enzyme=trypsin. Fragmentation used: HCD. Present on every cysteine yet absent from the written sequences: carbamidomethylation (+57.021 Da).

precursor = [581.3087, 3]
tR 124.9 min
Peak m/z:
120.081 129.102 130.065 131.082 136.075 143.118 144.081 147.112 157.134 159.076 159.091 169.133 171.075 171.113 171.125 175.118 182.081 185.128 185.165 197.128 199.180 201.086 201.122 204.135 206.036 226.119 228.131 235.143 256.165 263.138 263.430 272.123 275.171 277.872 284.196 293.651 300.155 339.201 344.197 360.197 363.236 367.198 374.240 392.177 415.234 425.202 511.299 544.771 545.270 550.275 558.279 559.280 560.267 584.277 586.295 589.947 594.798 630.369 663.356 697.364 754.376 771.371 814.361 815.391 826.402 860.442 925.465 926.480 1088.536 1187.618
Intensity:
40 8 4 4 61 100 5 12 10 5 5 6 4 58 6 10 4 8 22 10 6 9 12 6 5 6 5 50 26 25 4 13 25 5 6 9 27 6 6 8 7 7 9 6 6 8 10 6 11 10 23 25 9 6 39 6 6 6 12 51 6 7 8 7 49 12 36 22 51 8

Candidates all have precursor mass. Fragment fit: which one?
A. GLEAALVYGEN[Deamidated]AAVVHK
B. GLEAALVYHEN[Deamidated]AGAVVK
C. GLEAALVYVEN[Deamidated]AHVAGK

Final answer: C, GLEAALVYVEN[Deamidated]AHVAGK.

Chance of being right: 0.99
Peak assignments: {"y1-H2O": 129.102, "Imm-Y": 136.075, "a2": 143.118, "y1": 147.112, "internal-AL-CO": 157.134, "b2": 171.113, "internal-AL": 185.128, "internal-EA": 201.086, "y2": 204.135, "internal-VY-CO": 235.143, "internal-AAL": 256.165, "internal-VY": 263.138, "internal-EAA": 272.123, "y3": 275.171, "internal-ALV": 284.196, "b3": 300.155, "y4": 374.240, "y5": 511.299, "y10 2+": 544.771, "y7": 697.364, "y8": 826.402, "y9": 925.465, "y10": 1088.536, "y11": 1187.618}